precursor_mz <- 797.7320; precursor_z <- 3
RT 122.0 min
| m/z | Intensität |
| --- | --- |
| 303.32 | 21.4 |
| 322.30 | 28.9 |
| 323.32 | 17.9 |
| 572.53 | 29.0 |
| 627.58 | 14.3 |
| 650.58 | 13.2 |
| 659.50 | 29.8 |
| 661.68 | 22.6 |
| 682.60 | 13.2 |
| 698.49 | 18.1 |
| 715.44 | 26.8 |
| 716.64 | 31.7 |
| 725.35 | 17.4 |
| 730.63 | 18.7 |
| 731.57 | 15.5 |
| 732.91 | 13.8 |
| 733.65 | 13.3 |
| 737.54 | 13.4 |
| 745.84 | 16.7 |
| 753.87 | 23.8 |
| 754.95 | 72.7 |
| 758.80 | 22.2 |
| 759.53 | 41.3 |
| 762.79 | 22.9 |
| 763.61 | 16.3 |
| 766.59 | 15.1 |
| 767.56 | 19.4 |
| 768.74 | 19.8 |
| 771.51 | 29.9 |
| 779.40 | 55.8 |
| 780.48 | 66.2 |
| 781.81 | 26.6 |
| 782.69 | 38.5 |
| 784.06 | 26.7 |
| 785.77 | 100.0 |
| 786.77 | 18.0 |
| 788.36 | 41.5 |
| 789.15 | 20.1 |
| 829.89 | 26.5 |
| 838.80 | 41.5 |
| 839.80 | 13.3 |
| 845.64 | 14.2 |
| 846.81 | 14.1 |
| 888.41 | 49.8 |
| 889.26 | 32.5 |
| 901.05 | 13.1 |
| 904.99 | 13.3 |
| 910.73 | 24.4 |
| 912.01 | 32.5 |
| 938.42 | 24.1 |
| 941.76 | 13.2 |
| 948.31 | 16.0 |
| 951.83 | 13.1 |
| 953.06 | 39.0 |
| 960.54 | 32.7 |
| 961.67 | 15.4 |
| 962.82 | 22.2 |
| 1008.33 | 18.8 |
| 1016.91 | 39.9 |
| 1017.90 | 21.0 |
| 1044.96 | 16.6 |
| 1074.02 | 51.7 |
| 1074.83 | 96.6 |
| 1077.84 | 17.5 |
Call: DKDQEVLLQ[+0.9840]TFLDDASPGDKR (0.45); else DKDQEVLLQTFLDDASPGDKR picked at isotope +1 (0.40)
Protein's organism: Homo sapiens
Measured neutral mass: 2390.174 Da
Fragment annotation under the best match:
m/z 303.32: y2
m/z 572.53: y5
m/z 659.50: y6
m/z 730.63: y7
m/z 845.64: y8
m/z 960.54: y9
m/z 661.68: y12^2+
m/z 782.69: y14^2+
m/z 838.80: y15^2+
m/z 888.41: y16^2+
m/z 953.06: y17^2+
m/z 1016.91: y18^2+
m/z 1074.83: y19^2+
m/z 759.53: y20^3+
m/z 715.44: b6
m/z 941.76: b8
m/z 716.64: b12^2+
m/z 910.73: b16^2+
m/z 1044.96: b19^2+
m/z 698.49: b6-NH3
m/z 961.67: y9 isotope

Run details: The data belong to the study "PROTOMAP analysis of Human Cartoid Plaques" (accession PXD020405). Species: Homo sapiens. The sample: material: carotid atherosclerotic plaque tissue; clinical group: carotid atherosclerosis; method: SDS-PAGE in-gel tryptic digest, label-free LC-MS/MS; fraction: gel band 1. Proteins were subjected to digestion with trypsin. How were the ions fragmented? By CID. Fragment tolerance: 0.5 m/z.